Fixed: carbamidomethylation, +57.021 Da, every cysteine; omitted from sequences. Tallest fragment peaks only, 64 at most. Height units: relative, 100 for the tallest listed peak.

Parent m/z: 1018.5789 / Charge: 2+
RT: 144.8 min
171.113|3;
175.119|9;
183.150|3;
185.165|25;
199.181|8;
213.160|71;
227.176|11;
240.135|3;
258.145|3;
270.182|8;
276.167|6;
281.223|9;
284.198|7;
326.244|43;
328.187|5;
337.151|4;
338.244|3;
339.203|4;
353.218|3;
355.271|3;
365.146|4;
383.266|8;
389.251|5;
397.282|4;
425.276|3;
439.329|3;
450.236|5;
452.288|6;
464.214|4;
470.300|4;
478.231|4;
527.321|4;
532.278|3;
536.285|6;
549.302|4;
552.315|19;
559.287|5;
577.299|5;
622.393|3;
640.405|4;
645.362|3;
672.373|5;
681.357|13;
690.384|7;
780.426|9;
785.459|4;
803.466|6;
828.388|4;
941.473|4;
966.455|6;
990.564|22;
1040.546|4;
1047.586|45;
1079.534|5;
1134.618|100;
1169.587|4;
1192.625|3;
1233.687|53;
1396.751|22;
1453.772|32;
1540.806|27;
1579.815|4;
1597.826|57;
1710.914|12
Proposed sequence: VLLLGSGYVSGPIVEYLTR [confident]
Mods: none
Monoisotopic mass: 2035.1354 Da
Share of listed intensity explained: 81%
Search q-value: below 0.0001
Taxon: Dicentrarchus labrax
Fragment annotation: LG internal (171.11), y1 (175.12), a2 (185.17), LL-CO internal (199.18), b2 (213.16), LL internal (227.18), LGS-H2O internal (240.14), LGS internal (258.15), y2 (276.17), LLG internal (284.20), b3 (326.24), GSGY internal (365.15), y3 (389.25), LLLG internal (397.28), b4 (439.33), y4 (552.32), b7-H2O (622.39), b7 (640.41), y5 (681.36), y6 (780.43), b8-H2O (785.46), b8 (803.47), y8 (990.56), y9 (1047.59), y10 (1134.62), y11 (1233.69), y12 (1396.75), y13 (1453.77), y14 (1540.81), y15-H2O (1579.82), y15 (1597.83), y16 (1710.91)

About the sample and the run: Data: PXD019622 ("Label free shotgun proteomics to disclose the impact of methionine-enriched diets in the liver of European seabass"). This sample is of Dicentrarchus labrax origin. Proteins were digested with trypsin. Run on Q Exactive.